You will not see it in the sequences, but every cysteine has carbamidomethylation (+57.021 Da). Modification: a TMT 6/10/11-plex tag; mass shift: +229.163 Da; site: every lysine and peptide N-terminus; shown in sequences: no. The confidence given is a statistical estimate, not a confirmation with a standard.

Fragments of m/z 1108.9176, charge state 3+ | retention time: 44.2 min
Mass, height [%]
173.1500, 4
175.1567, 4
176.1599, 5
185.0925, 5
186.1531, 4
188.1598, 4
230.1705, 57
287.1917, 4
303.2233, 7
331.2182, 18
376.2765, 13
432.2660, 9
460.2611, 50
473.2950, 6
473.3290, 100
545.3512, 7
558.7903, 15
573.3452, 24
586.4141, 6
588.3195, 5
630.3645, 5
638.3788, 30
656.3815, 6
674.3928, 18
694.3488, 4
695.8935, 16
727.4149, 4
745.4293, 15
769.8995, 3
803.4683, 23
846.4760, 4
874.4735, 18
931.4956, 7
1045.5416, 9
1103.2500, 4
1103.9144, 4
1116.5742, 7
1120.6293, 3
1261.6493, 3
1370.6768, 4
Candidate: TEITAEGNASTTTTVIDN(deam)KN(deam)GCIPK (secure, 98%)
Modifications: deamidation on N18 and deamidation on N20; Molecular formula: C132[13C]12H241N32[15N]3O51S; Theoretical neutral mass: 3323.7375 Da; Share of listed intensity explained: 87%; Precursor neutral mass: 3323.731 Da; Order taken from the database: S10-D17, K19-N20, G21-C22
Assignments: 230.17: intact tag; 303.22: a1; 331.22: b1; 376.28: y1; 432.27: a2; 460.26: b2; 473.30: internal N(deam)K; 473.33: y2; 545.35: a3; 573.35: b3; 586.41: y3; 588.32: internal DN(deam)K; 638.38: y7 2+; 656.38: b4-H2O; 674.39: b4; 695.89: y8 2+; 727.41: b5-H2O; 745.43: b5; 803.47: y5; 846.48: a6; 874.47: b6; 931.50: b7; 1045.54: b8; 1103.25: parent-NH3 3+; 1116.57: b9; 1261.65: b20 2+

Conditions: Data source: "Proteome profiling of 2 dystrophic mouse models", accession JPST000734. The analysed material came from Mus musculus. Experimental condition: strain: C57BL/6 background; material: tibialis anterior muscle; health: mixed: healthy and Duchenne muscular dystrophy models; multiplexed genotypes: wild type, mdx, mdx52 (3 mice each); fraction: IEF fraction 24. Proteolysis: trypsin. MS/MS on Q Exactive, fragmentation by HCD.